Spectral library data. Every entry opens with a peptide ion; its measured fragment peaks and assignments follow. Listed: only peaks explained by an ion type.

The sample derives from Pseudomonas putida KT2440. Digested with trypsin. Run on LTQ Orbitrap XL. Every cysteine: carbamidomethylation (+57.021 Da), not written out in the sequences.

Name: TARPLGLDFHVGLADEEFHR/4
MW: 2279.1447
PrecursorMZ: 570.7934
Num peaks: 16
175.119 63 y1
285.134 21 internal FH
312.179 51 y2
341.218 27 internal VGLA
350.165 20 y5-18^2
459.245 93 y3
554.799 45 b10^2
588.286 54 y4
632.844 53 b12^2
689.388 9 b13^2
717.334 8 y5
782.418 66 b15^2
824.461 100 b8
832.354 9 y6
903.388 8 y7
971.528 48 b9
Reliability: 99%